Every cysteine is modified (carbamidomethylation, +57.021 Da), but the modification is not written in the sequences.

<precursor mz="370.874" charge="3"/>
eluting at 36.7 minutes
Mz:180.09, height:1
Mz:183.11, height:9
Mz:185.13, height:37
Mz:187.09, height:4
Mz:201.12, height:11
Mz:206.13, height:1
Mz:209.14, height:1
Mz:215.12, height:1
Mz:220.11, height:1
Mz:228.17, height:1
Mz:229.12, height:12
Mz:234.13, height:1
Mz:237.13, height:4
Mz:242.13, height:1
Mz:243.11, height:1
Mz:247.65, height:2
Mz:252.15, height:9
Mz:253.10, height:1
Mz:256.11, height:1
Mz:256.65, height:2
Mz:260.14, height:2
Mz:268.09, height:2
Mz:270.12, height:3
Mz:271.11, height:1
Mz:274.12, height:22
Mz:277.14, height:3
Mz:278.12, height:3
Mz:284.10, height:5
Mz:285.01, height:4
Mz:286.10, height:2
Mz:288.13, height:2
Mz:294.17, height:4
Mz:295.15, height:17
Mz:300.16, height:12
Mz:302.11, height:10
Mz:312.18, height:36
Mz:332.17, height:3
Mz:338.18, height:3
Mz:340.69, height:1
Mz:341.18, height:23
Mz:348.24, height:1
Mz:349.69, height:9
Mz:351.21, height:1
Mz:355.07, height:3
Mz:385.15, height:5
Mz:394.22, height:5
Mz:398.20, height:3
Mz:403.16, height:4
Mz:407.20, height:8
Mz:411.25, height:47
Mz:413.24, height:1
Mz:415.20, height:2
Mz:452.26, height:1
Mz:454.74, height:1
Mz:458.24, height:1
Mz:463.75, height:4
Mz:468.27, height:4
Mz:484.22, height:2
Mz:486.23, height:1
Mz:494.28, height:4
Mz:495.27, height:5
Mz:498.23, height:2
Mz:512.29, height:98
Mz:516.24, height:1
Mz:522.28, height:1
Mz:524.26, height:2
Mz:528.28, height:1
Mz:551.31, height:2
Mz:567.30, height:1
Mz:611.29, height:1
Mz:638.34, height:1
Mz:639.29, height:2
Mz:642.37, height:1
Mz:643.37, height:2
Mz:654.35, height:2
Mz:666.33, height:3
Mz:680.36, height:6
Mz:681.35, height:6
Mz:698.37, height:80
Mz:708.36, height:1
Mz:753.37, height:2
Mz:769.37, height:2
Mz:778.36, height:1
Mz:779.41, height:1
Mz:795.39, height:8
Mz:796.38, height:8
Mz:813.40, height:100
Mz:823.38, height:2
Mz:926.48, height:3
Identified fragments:
- 813.40: y6
- 512.29: y4
- 698.37: y5
- 411.25: y3
- 185.13: b2
- 312.18: y2
- 341.18: y5-NH3++
- 274.12: int(DW-CO)
- 295.15: y2-NH3
- 229.12: int(LD)
- 300.16: int(ALD)
- 201.12: int(TV)
- 302.11: int(DW)
- 183.11: int(TV-H2O)
- 349.69: y5++
- 796.38: y6-NH3
- 795.39: y6-H2O
- 407.20: y6++
- 681.35: y5-NH3
- 680.36: y5-H2O
- 495.27: y4-NH3
- 394.22: y3-NH3
- 385.15: int(DWT-H2O)
- 494.28: y4-H2O
- 237.13: int(VH)
- 463.75: y7++
- 403.16: int(DWT)
- 294.17: y2-H2O
- 338.18: int(TVH)
- 398.20: y6-H2O++
- 270.12: int(WT-H2O)
- 926.48: y7
- 288.13: int(WT)
- 415.20: int(LDW)
- 247.65: y4-H2O++
- 260.14: int(WT-CO)
- 256.65: y4++
- 524.26: int(WTVH)
- 516.24: int(LDWT)
- 454.74: y7-H2O++
- 209.14: int(VH-CO)
- 340.69: y5-H2O++
- 206.13: y3++
- 413.24: b4
- 486.23: int(ALDW)
ID: LALDWTVHR, probability 0.99
Formula: C51H79N15O13; Calculated monoisotopic mass: 1109.5982 Da; Explained intensity: 87%; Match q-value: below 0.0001; From protein: NADH dehydrogenase [ubiquinone] 1 beta subcomplex subunit 9 (CTHT_0048190, G0SAY0); Species: Chaetomium thermophilum; Precursor neutral mass: 1109.600 Da; Order not shown by the fragments: L1-A2, H8-R9

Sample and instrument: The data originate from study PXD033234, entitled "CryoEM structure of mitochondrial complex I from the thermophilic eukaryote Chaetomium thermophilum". Sample from Thermochaetoides thermophila. Enzymatic digestion was performed using trypsin. Fragmentation: HCD; instrument: Orbitrap Fusion Lumos.